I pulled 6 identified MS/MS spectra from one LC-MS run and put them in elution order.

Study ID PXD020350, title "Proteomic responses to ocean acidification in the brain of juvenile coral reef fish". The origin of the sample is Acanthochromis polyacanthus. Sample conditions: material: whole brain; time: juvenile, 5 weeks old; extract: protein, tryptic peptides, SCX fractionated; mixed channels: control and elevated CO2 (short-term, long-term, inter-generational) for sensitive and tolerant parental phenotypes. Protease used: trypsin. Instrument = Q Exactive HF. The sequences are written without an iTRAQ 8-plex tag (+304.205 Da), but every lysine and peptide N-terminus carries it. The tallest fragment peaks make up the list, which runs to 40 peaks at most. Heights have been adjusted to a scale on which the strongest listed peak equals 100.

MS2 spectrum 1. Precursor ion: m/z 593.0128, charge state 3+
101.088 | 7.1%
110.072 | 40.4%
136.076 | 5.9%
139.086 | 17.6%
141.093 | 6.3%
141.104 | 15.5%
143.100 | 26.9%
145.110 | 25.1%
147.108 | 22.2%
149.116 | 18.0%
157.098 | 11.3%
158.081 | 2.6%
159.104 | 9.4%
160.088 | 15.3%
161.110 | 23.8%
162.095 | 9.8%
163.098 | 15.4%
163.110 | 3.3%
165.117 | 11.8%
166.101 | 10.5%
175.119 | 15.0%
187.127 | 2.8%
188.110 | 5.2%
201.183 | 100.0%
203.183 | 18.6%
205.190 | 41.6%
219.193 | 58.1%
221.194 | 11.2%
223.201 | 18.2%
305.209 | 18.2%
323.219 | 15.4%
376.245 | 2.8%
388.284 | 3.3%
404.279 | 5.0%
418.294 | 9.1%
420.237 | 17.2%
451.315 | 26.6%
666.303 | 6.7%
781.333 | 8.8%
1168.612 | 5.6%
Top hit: DMDDLKK
Probability correct: 0.90
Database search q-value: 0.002
Fragment annotation:
101.088 | 7.1% = unassigned
110.072 | 40.4% = unassigned
136.076 | 5.9% = unassigned
139.086 | 17.6% = unassigned
141.093 | 6.3% = unassigned
141.104 | 15.5% = unassigned
143.100 | 26.9% = unassigned
145.110 | 25.1% = unassigned
147.108 | 22.2% = unassigned
149.116 | 18.0% = unassigned
157.098 | 11.3% = unassigned
158.081 | 2.6% = unassigned
159.104 | 9.4% = unassigned
160.088 | 15.3% = unassigned
161.110 | 23.8% = unassigned
162.095 | 9.8% = unassigned
163.098 | 15.4% = unassigned
163.110 | 3.3% = unassigned
165.117 | 11.8% = unassigned
166.101 | 10.5% = unassigned
175.119 | 15.0% = unassigned
187.127 | 2.8% = unassigned
188.110 | 5.2% = unassigned
201.183 | 100.0% = unassigned
203.183 | 18.6% = unassigned
205.190 | 41.6% = unassigned
219.193 | 58.1% = unassigned
221.194 | 11.2% = unassigned
223.201 | 18.2% = unassigned
305.209 | 18.2% = unassigned
323.219 | 15.4% = unassigned
376.245 | 2.8% = unassigned
388.284 | 3.3% = unassigned
404.279 | 5.0% = unassigned
418.294 | 9.1% = unassigned
420.237 | 17.2% = b1
451.315 | 26.6% = y1
666.303 | 6.7% = b3
781.333 | 8.8% = b4
1168.612 | 5.6% = unassigned

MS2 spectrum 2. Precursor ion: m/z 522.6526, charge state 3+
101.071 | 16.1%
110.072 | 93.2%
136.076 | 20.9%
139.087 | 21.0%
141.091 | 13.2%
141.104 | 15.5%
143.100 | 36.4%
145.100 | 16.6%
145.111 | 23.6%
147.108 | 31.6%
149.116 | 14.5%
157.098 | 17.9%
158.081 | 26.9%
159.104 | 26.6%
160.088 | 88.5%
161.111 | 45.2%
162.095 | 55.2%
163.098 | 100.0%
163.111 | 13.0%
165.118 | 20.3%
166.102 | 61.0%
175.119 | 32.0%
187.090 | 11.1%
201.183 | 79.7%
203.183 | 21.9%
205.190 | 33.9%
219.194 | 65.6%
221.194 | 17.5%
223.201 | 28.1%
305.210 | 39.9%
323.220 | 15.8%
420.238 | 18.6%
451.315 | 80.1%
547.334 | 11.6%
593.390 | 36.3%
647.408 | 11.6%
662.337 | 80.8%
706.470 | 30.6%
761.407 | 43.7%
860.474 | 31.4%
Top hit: DGANVVIAAK
Probability correct: 0.99
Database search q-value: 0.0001
Fragment annotation:
101.071 | 16.1% = unassigned
110.072 | 93.2% = unassigned
136.076 | 20.9% = unassigned
139.087 | 21.0% = unassigned
141.091 | 13.2% = unassigned
141.104 | 15.5% = unassigned
143.100 | 36.4% = unassigned
145.100 | 16.6% = unassigned
145.111 | 23.6% = unassigned
147.108 | 31.6% = unassigned
149.116 | 14.5% = unassigned
157.098 | 17.9% = unassigned
158.081 | 26.9% = unassigned
159.104 | 26.6% = unassigned
160.088 | 88.5% = unassigned
161.111 | 45.2% = unassigned
162.095 | 55.2% = unassigned
163.098 | 100.0% = unassigned
163.111 | 13.0% = unassigned
165.118 | 20.3% = unassigned
166.102 | 61.0% = unassigned
175.119 | 32.0% = unassigned
187.090 | 11.1% = unassigned
201.183 | 79.7% = unassigned
203.183 | 21.9% = unassigned
205.190 | 33.9% = unassigned
219.194 | 65.6% = unassigned
221.194 | 17.5% = unassigned
223.201 | 28.1% = unassigned
305.210 | 39.9% = cleaved tag
323.220 | 15.8% = unassigned
420.238 | 18.6% = b1
451.315 | 80.1% = y1
547.334 | 11.6% = unassigned
593.390 | 36.3% = y3
647.408 | 11.6% = unassigned
662.337 | 80.8% = b4
706.470 | 30.6% = y4
761.407 | 43.7% = b5
860.474 | 31.4% = b6

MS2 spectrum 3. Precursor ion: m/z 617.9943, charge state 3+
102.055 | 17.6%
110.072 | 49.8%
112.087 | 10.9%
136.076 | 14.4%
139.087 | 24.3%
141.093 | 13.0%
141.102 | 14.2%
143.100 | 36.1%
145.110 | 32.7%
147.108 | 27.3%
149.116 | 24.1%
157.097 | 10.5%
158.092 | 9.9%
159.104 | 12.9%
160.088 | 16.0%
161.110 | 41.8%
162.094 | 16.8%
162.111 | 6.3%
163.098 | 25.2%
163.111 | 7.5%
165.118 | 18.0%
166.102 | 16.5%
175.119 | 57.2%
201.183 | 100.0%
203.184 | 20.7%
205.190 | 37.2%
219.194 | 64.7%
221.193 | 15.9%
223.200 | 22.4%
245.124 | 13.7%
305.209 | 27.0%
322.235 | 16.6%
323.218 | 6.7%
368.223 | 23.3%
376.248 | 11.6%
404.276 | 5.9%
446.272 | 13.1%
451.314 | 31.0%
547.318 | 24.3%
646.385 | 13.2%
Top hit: SREEAEAEVTALSR
Probability correct: 0.90
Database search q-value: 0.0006
Fragment annotation:
102.055 | 17.6% = Imm-E
110.072 | 49.8% = unassigned
112.087 | 10.9% = Imm-R-NH3
136.076 | 14.4% = unassigned
139.087 | 24.3% = unassigned
141.093 | 13.0% = unassigned
141.102 | 14.2% = unassigned
143.100 | 36.1% = unassigned
145.110 | 32.7% = unassigned
147.108 | 27.3% = unassigned
149.116 | 24.1% = unassigned
157.097 | 10.5% = unassigned
158.092 | 9.9% = y1-NH3
159.104 | 12.9% = unassigned
160.088 | 16.0% = unassigned
161.110 | 41.8% = unassigned
162.094 | 16.8% = unassigned
162.111 | 6.3% = unassigned
163.098 | 25.2% = unassigned
163.111 | 7.5% = unassigned
165.118 | 18.0% = unassigned
166.102 | 16.5% = unassigned
175.119 | 57.2% = y1
201.183 | 100.0% = unassigned
203.184 | 20.7% = unassigned
205.190 | 37.2% = unassigned
219.194 | 64.7% = unassigned
221.193 | 15.9% = unassigned
223.200 | 22.4% = unassigned
245.124 | 13.7% = y2-NH3
305.209 | 27.0% = unassigned
322.235 | 16.6% = unassigned
323.218 | 6.7% = unassigned
368.223 | 23.3% = unassigned
376.248 | 11.6% = unassigned
404.276 | 5.9% = unassigned
446.272 | 13.1% = y4
451.314 | 31.0% = unassigned
547.318 | 24.3% = y5
646.385 | 13.2% = y6

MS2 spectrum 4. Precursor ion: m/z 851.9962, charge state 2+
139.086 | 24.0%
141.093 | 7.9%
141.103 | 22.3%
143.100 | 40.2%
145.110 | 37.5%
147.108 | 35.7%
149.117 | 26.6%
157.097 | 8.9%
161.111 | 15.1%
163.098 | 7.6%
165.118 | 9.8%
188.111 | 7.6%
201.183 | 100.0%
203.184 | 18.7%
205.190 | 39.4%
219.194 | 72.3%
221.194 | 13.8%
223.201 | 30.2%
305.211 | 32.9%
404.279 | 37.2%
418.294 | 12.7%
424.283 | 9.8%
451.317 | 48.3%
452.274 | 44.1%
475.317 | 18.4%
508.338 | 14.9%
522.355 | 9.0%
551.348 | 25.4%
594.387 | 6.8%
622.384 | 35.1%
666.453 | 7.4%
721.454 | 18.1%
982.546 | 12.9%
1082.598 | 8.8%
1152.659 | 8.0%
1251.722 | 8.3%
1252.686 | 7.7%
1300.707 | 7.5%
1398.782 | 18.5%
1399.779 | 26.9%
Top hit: FVAVTSSNAAK
Probability correct: 0.99
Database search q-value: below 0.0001
Fragment annotation:
139.086 | 24.0% = unassigned
141.093 | 7.9% = unassigned
141.103 | 22.3% = unassigned
143.100 | 40.2% = unassigned
145.110 | 37.5% = unassigned
147.108 | 35.7% = unassigned
149.117 | 26.6% = unassigned
157.097 | 8.9% = unassigned
161.111 | 15.1% = unassigned
163.098 | 7.6% = unassigned
165.118 | 9.8% = unassigned
188.111 | 7.6% = unassigned
201.183 | 100.0% = unassigned
203.184 | 18.7% = unassigned
205.190 | 39.4% = unassigned
219.194 | 72.3% = unassigned
221.194 | 13.8% = unassigned
223.201 | 30.2% = unassigned
305.211 | 32.9% = cleaved tag
404.279 | 37.2% = unassigned
418.294 | 12.7% = unassigned
424.283 | 9.8% = a1
451.317 | 48.3% = y1
452.274 | 44.1% = unassigned
475.317 | 18.4% = unassigned
508.338 | 14.9% = unassigned
522.355 | 9.0% = y2
551.348 | 25.4% = b2
594.387 | 6.8% = a3
622.384 | 35.1% = b3
666.453 | 7.4% = unassigned
721.454 | 18.1% = b4
982.546 | 12.9% = y7
1082.598 | 8.8% = unassigned
1152.659 | 8.0% = y9
1251.722 | 8.3% = y10
1252.686 | 7.7% = b10
1300.707 | 7.5% = unassigned
1398.782 | 18.5% = unassigned
1399.779 | 26.9% = unassigned

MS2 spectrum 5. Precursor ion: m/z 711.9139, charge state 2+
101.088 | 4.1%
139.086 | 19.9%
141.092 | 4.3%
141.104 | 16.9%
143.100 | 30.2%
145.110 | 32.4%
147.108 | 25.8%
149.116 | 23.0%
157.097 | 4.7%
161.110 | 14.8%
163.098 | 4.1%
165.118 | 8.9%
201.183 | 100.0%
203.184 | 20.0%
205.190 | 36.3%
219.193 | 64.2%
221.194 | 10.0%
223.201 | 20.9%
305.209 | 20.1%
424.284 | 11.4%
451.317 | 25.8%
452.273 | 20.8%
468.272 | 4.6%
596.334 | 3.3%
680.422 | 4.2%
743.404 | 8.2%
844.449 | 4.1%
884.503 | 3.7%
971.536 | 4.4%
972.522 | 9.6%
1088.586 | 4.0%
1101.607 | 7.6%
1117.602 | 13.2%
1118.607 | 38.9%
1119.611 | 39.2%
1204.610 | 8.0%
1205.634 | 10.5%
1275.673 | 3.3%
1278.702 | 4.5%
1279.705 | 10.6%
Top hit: FSGFTQK
Probability correct: 0.90
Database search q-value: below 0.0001
Fragment annotation:
101.088 | 4.1% = unassigned
139.086 | 19.9% = unassigned
141.092 | 4.3% = unassigned
141.104 | 16.9% = unassigned
143.100 | 30.2% = unassigned
145.110 | 32.4% = unassigned
147.108 | 25.8% = unassigned
149.116 | 23.0% = unassigned
157.097 | 4.7% = unassigned
161.110 | 14.8% = unassigned
163.098 | 4.1% = unassigned
165.118 | 8.9% = unassigned
201.183 | 100.0% = unassigned
203.184 | 20.0% = unassigned
205.190 | 36.3% = unassigned
219.193 | 64.2% = unassigned
221.194 | 10.0% = unassigned
223.201 | 20.9% = unassigned
305.209 | 20.1% = cleaved tag
424.284 | 11.4% = a1
451.317 | 25.8% = y1
452.273 | 20.8% = b1
468.272 | 4.6% = unassigned
596.334 | 3.3% = b3
680.422 | 4.2% = y3
743.404 | 8.2% = b4
844.449 | 4.1% = b5
884.503 | 3.7% = y5
971.536 | 4.4% = y6
972.522 | 9.6% = b6
1088.586 | 4.0% = unassigned
1101.607 | 7.6% = unassigned
1117.602 | 13.2% = unassigned
1118.607 | 38.9% = unassigned
1119.611 | 39.2% = unassigned
1204.610 | 8.0% = unassigned
1205.634 | 10.5% = unassigned
1275.673 | 3.3% = unassigned
1278.702 | 4.5% = unassigned
1279.705 | 10.6% = unassigned

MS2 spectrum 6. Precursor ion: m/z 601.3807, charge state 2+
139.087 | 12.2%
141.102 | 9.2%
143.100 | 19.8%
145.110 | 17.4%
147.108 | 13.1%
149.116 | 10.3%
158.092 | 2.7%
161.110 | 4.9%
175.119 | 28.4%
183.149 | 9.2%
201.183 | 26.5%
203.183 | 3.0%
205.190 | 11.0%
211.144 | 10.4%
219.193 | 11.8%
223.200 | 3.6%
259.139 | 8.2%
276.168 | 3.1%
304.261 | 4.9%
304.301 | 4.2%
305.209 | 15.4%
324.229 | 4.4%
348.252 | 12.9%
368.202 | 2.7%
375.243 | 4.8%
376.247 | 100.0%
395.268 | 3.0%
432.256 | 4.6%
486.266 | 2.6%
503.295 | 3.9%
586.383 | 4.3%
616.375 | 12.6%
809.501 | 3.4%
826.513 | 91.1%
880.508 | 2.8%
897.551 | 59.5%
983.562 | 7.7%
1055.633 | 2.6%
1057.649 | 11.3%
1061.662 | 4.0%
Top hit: APIIAGVTR
Probability correct: 0.99
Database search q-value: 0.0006
Fragment annotation:
139.087 | 12.2% = unassigned
141.102 | 9.2% = unassigned
143.100 | 19.8% = unassigned
145.110 | 17.4% = unassigned
147.108 | 13.1% = unassigned
149.116 | 10.3% = unassigned
158.092 | 2.7% = y1-NH3
161.110 | 4.9% = unassigned
175.119 | 28.4% = y1
183.149 | 9.2% = internal PI-CO
201.183 | 26.5% = unassigned
203.183 | 3.0% = unassigned
205.190 | 11.0% = unassigned
211.144 | 10.4% = internal PI
219.193 | 11.8% = unassigned
223.200 | 3.6% = unassigned
259.139 | 8.2% = y2-NH3
276.168 | 3.1% = y2
304.261 | 4.9% = unassigned
304.301 | 4.2% = unassigned
305.209 | 15.4% = unassigned
324.229 | 4.4% = internal PII
348.252 | 12.9% = a1
368.202 | 2.7% = unassigned
375.243 | 4.8% = unassigned
376.247 | 100.0% = b1
395.268 | 3.0% = internal PIIA
432.256 | 4.6% = y4
486.266 | 2.6% = y5-NH3
503.295 | 3.9% = y5
586.383 | 4.3% = b3
616.375 | 12.6% = y6
809.501 | 3.4% = y8-NH3
826.513 | 91.1% = y8
880.508 | 2.8% = unassigned
897.551 | 59.5% = unassigned
983.562 | 7.7% = unassigned
1055.633 | 2.6% = unassigned
1057.649 | 11.3% = unassigned
1061.662 | 4.0% = unassigned